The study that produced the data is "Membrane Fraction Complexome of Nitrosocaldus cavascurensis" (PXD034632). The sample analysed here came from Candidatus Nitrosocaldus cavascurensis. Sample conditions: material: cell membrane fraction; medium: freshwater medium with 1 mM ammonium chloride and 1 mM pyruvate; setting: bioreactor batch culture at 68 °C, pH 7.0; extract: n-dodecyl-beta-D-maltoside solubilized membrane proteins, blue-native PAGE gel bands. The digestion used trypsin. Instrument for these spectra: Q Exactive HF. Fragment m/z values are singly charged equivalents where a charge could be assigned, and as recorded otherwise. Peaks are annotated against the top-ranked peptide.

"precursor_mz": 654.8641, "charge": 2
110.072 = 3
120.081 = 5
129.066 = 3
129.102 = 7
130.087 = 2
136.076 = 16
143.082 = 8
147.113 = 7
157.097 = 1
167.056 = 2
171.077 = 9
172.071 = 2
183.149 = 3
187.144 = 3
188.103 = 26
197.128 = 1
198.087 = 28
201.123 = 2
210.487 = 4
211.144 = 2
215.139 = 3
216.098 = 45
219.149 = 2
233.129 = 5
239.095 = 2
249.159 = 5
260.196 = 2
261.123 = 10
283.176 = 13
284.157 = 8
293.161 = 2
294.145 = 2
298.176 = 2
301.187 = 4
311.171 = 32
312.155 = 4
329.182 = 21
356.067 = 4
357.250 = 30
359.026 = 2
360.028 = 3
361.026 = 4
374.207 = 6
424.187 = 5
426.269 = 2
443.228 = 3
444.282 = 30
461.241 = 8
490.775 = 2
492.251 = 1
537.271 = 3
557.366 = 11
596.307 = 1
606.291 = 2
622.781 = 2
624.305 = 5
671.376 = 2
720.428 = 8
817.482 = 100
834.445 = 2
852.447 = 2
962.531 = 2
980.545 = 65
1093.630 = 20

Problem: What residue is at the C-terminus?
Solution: It is lysine (K).

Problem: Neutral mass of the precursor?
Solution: 1307.714 Da, which is the difference m/z − 1.00728 multiplied by 2.

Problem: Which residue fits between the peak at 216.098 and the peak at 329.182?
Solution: It works out to 113.084, which fits leucine or isoleucine (L/I) (residue mass 113.084).

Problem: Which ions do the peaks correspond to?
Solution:
147.113 → y1 +K
260.196 → y2 +L
357.250 → y3 +P
444.282 → y4 +S
557.366 → y5 +I
720.428 → y6 +Y
817.482 → y7 +P
980.545 → y8 +Y
490.775 → y8++
1093.630 → y9 +I
216.098 → b2 +NT
329.182 → b3 +I
129.102 → y1-H2O
130.087 → y1-NH3
426.269 → y4-H2O
962.531 → y8-H2O
198.087 → b2-H2O
311.171 → b3-H2O
312.155 → b3-NH3
188.103 → a2
301.187 → a3
183.149 → int. PL-CO
187.144 → int. TI-CO
197.128 → int. TI-H2O
201.123 → int. IS
211.144 → int. PL
215.139 → int. TI
233.129 → int. YP-CO
261.123 → int. YP
298.176 → int. ISP
374.207 → int. IYP
424.187 → int. YPY
461.241 → int. PYIS
537.271 → int. IYPY
671.376 → int. PYISPL
136.076 → imm. Y

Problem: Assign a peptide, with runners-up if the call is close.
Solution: NTIYPYISPLK (99%)

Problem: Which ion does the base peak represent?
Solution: m/z 817.482: y7, the last 7 residues (PYISPLK), charge 1+.

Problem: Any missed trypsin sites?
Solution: Zero.

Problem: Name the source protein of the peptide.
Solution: Putative subtilase family protein (NCAV_0189, A0A2K5AP55), residues 291 to 301.